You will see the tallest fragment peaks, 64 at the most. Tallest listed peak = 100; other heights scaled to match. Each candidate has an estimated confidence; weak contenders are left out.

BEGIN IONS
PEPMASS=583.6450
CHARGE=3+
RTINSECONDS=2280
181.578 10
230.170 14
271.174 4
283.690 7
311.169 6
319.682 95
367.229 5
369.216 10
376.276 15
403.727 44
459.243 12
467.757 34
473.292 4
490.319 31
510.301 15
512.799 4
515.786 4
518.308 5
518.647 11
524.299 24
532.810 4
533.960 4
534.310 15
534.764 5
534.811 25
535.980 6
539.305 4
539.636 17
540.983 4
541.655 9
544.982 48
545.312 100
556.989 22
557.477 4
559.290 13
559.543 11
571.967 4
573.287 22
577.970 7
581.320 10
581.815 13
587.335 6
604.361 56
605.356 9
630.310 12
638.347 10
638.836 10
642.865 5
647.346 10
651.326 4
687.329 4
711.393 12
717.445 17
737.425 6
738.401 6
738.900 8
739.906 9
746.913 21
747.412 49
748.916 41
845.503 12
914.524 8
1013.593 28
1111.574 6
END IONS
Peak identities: 230.170 intact tag; 311.169 b3-17^2+; 319.682 b3^2+; 367.229 b1; 369.216 b4^2+; 376.276 y1; 403.727 b5-98^2+; 467.757 b6-98^2+; 473.292 y2-17; 490.319 y2; 524.299 b7-98^2+; 573.287 b7^2+; 577.970 precursor-17^3+; 581.320 b8-98^2+; 587.335 y3-17; 604.361 y3; 630.310 b8^2+; 642.865 y9-98^2+; 687.329 b9^2+; 717.445 y4; 737.425 b4; 845.503 y5; 914.524 y6-98; 1013.593 y7-98; 1111.574 y7
Top hit: (+229.16)-HRDVS(+79.97)QINNK(+229.16)
Probability: 99%
Molecular formula: C65[13C]8H124N21[15N]2O24P
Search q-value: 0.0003
Organism: Plasmodium falciparum
Measured neutral mass: 1747.913 Da
Order not fixed by the main ion series: R2-D3

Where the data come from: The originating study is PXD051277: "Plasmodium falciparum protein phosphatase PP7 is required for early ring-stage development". This sample is of Plasmodium falciparum 3D7 origin. Sample conditions: strain: 3D7 DiCre PP7-HA:loxP; material: schizonts (saponin-lysed parasite pellet); medium: RPMI 1640 with Albumax II in human erythrocytes; extract: SMOAC phosphopeptide enrichment, basic reversed-phase fractionation; tmt channels: vehicle (DMSO) vs rapamycin-induced PP7 disruption, 5 each; fraction: fraction 4. The peptides result from digestion with trypsin. Instrument used: Orbitrap Eclipse. Fragmentation used: CID.